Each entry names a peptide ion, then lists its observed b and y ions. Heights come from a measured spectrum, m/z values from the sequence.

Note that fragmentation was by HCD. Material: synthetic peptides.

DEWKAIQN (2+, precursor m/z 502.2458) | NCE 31
Mz=133.061 rel=999 id=y1; Mz=245.077 rel=474 id=b2; Mz=261.119 rel=224 id=y2; Mz=374.203 rel=47 id=y3; Mz=431.156 rel=171 id=b3; Mz=445.241 rel=47 id=y4;
Mz=559.251 rel=85 id=b4; Mz=573.336 rel=338 id=y5; Mz=630.288 rel=529 id=b5; Mz=743.372 rel=427 id=b6; Mz=759.415 rel=520 id=y6; Mz=871.431 rel=81 id=b7

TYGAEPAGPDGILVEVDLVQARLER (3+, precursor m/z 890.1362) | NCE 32
Mz=175.119 rel=201 id=y1; Mz=265.118 rel=143 id=b2; Mz=322.140 rel=277 id=b3; Mz=393.177 rel=117 id=b4; Mz=492.801 rel=68 id=y8^2+; Mz=522.219 rel=75 id=b5;
Mz=599.849 rel=28 id=y10^2+; Mz=713.904 rel=55 id=y12^2+; Mz=770.446 rel=133 id=y13^2+; Mz=855.499 rel=469 id=y15^2+; Mz=961.539 rel=167 id=y17^2+; Mz=984.595 rel=92 id=y8;
Mz=990.050 rel=238 id=y18^2+; Mz=1025.568 rel=198 id=y19^2+; Mz=1074.095 rel=999 id=y20^2+; Mz=1138.616 rel=100 id=y21^2+; Mz=1202.645 rel=142 id=y23^2+

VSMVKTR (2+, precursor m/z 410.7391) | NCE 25
Mz=175.119 rel=36 id=y1; Mz=187.108 rel=175 id=b2; Mz=252.169 rel=19 id=y4^2+; Mz=276.167 rel=68 id=y2; Mz=317.689 rel=397 id=y5^2+; Mz=318.148 rel=64 id=b3;
Mz=361.205 rel=999 id=y6^2+; Mz=404.262 rel=284 id=y3; Mz=417.217 rel=23 id=b4; Mz=503.330 rel=388 id=y4; Mz=634.370 rel=509 id=y5; Mz=721.403 rel=479 id=y6

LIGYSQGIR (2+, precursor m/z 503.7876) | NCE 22
Mz=175.119 rel=16 id=y1; Mz=227.175 rel=389 id=b2; Mz=280.661 rel=2 id=y5^2+; Mz=284.197 rel=49 id=b3; Mz=288.203 rel=3 id=y2; Mz=345.224 rel=22 id=y3;
Mz=362.193 rel=3 id=y6^2+; Mz=390.704 rel=17 id=y7^2+; Mz=447.246 rel=100 id=y8^2+; Mz=473.283 rel=21 id=y4; Mz=534.292 rel=4 id=b5; Mz=560.315 rel=117 id=y5;
Mz=662.351 rel=5 id=b6; Mz=719.372 rel=1 id=b7; Mz=723.378 rel=51 id=y6; Mz=780.400 rel=999 id=y7; Mz=832.456 rel=4 id=b8; Mz=893.484 rel=38 id=y8

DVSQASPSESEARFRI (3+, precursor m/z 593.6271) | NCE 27
Mz=132.102 rel=2 id=y1; Mz=215.103 rel=228 id=b2; Mz=302.135 rel=55 id=b3; Mz=331.708 rel=8 id=y5^2+; Mz=430.193 rel=22 id=b4; Mz=439.746 rel=17 id=y7^2+;
Mz=501.230 rel=61 id=b5; Mz=504.267 rel=3 id=y8^2+; Mz=547.783 rel=9 id=y9^2+; Mz=596.309 rel=365 id=y10^2+; Mz=639.826 rel=615 id=y11^2+; Mz=662.410 rel=6 id=y5;
Mz=675.344 rel=999 id=y12^2+; Mz=739.373 rel=229 id=y13^2+; Mz=782.889 rel=906 id=y14^2+

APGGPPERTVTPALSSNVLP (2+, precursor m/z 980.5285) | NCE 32
Mz=116.071 rel=163 id=y1; Mz=169.097 rel=145 id=b2; Mz=226.119 rel=22 id=b3; Mz=229.155 rel=221 id=y2; Mz=283.140 rel=85 id=b4; Mz=380.193 rel=35 id=b5;
Mz=481.756 rel=14 id=b10^2+; Mz=532.280 rel=85 id=b11^2+; Mz=580.807 rel=201 id=b12^2+; Mz=606.288 rel=19 id=b7; Mz=616.325 rel=652 id=b13^2+; Mz=616.330 rel=652 id=y6;
Mz=672.867 rel=662 id=b14^2+; Mz=716.383 rel=437 id=b15^2+; Mz=759.899 rel=177 id=b16^2+; Mz=762.389 rel=27 id=b8; Mz=816.921 rel=975 id=b17^2+; Mz=839.462 rel=18 id=y16^2+;
Mz=863.437 rel=31 id=b9; Mz=866.455 rel=999 id=b18^2+; Mz=922.997 rel=79 id=b19^2+; Mz=962.505 rel=215 id=b10; Mz=1063.553 rel=812 id=b11; Mz=1160.606 rel=68 id=b12;
Mz=1231.643 rel=270 id=b13; Mz=1344.727 rel=298 id=b14; Mz=1431.759 rel=93 id=b15; Mz=1518.791 rel=62 id=b16; Mz=1632.834 rel=73 id=b17; Mz=1731.902 rel=52 id=b18

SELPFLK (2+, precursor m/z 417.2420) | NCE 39
Mz=147.113 rel=366 id=y1; Mz=217.082 rel=999 id=b2; Mz=252.663 rel=92 id=y4^2+; Mz=260.197 rel=681 id=y2; Mz=330.166 rel=19 id=b3; Mz=407.265 rel=256 id=y3;
Mz=504.318 rel=776 id=y4; Mz=617.402 rel=202 id=y5

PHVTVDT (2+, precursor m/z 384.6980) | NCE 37
Mz=120.066 rel=380 id=y1; Mz=218.121 rel=17 id=b4^2+; Mz=235.092 rel=58 id=y2; Mz=235.119 rel=999 id=b2; Mz=334.187 rel=133 id=b3; Mz=336.172 rel=10 id=y6^2+;
Mz=435.235 rel=70 id=b4; Mz=534.303 rel=7 id=b5

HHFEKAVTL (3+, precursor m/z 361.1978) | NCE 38
Mz=132.102 rel=435 id=y1; Mz=138.066 rel=123 id=b2^2+; Mz=233.150 rel=89 id=y2; Mz=275.125 rel=999 id=b2; Mz=276.122 rel=140 id=b4^2+; Mz=340.169 rel=38 id=b5^2+;
Mz=375.688 rel=72 id=b6^2+; Mz=422.194 rel=168 id=b3; Mz=551.236 rel=208 id=b4; Mz=679.331 rel=36 id=b5

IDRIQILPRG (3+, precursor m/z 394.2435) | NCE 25
Mz=165.100 rel=9 id=y3^2+; Mz=193.113 rel=4 id=b3^2+; Mz=221.642 rel=11 id=y4^2+; Mz=229.118 rel=9 id=b2; Mz=232.140 rel=3 id=y2; Mz=249.655 rel=4 id=b4^2+;
Mz=278.184 rel=1 id=y5^2+; Mz=313.685 rel=76 id=b5^2+; Mz=329.193 rel=333 id=y3; Mz=342.214 rel=1 id=y6^2+; Mz=370.227 rel=18 id=b6^2+; Mz=385.219 rel=21 id=b3;
Mz=398.756 rel=1 id=y7^2+; Mz=426.769 rel=2 id=b7^2+; Mz=442.277 rel=136 id=y4; Mz=476.806 rel=131 id=y8^2+; Mz=498.303 rel=25 id=b4; Mz=534.320 rel=999 id=y9^2+;
Mz=555.361 rel=104 id=y5; Mz=626.362 rel=100 id=b5; Mz=683.420 rel=11 id=y6; Mz=739.446 rel=84 id=b6; Mz=796.504 rel=4 id=y7; Mz=852.530 rel=2 id=b7

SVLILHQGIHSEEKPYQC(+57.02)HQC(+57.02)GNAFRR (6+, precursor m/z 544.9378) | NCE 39
Mz=175.119 rel=721 id=y1; Mz=187.108 rel=637 id=b2; Mz=275.166 rel=34 id=y4^2+; Mz=300.192 rel=154 id=b3; Mz=331.220 rel=28 id=y2; Mz=332.188 rel=17 id=y5^2+;
Mz=360.699 rel=91 id=y6^2+; Mz=382.518 rel=56 id=y9^3+; Mz=435.861 rel=22 id=y10^3+; Mz=440.714 rel=157 id=y7^2+; Mz=504.743 rel=280 id=y8^2+; Mz=549.326 rel=119 id=y4;
Mz=565.253 rel=285 id=y13^3+; Mz=573.273 rel=349 id=y9^2+; Mz=607.951 rel=46 id=y14^3+; Mz=653.288 rel=365 id=y10^2+; Mz=663.419 rel=29 id=b6; Mz=717.317 rel=291 id=y11^2+;
Mz=720.390 rel=30 id=y6; Mz=722.990 rel=69 id=y17^3+; Mz=768.676 rel=93 id=y18^3+; Mz=798.849 rel=298 id=y12^2+; Mz=825.378 rel=50 id=y20^3+; Mz=847.375 rel=999 id=y13^2+;
Mz=880.421 rel=43 id=y7; Mz=911.423 rel=111 id=y14^2+; Mz=975.944 rel=82 id=y15^2+; Mz=1008.479 rel=27 id=y8; Mz=1040.465 rel=71 id=y16^2+; Mz=1083.981 rel=144 id=y17^2+;
Mz=1152.511 rel=38 id=y18^2+

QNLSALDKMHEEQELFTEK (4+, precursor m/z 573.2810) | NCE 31
Mz=147.113 rel=294 id=y1; Mz=243.109 rel=76 id=b2; Mz=262.639 rel=81 id=y4^2+; Mz=276.155 rel=209 id=y2; Mz=356.193 rel=18 id=b3; Mz=377.203 rel=570 id=y3;
Mz=466.222 rel=63 id=b12^3+; Mz=516.917 rel=15 id=y12^3+; Mz=524.271 rel=999 id=y4; Mz=555.259 rel=62 id=y13^3+; Mz=569.787 rel=23 id=b10^2+; Mz=592.954 rel=50 id=y14^3+;
Mz=616.633 rel=75 id=y15^3+; Mz=634.309 rel=18 id=b11^2+; Mz=637.356 rel=396 id=y5; Mz=645.304 rel=66 id=y10^2+; Mz=645.644 rel=296 id=y16^3+; Mz=672.323 rel=15 id=b17^3+;
Mz=683.338 rel=114 id=y17^3+; Mz=698.830 rel=153 id=b12^2+; Mz=710.824 rel=80 id=y11^2+; Mz=721.353 rel=52 id=y18^3+; Mz=766.398 rel=280 id=y6; Mz=774.872 rel=139 id=y12^2+;
Mz=827.380 rel=63 id=b14^2+; Mz=832.385 rel=281 id=y13^2+; Mz=888.927 rel=174 id=y14^2+; Mz=894.457 rel=130 id=y7; Mz=924.446 rel=161 id=y15^2+; Mz=967.962 rel=147 id=y16^2+;
Mz=1023.499 rel=78 id=y8; Mz=1024.504 rel=63 id=y17^2+; Mz=1152.542 rel=75 id=y9; Mz=1289.601 rel=19 id=y10

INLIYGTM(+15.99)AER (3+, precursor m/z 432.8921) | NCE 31
Mz=175.119 rel=999 id=y1; Mz=228.134 rel=475 id=b2; Mz=304.162 rel=287 id=y2; Mz=341.218 rel=205 id=b3; Mz=375.199 rel=126 id=y3; Mz=843.367 rel=60 id=y7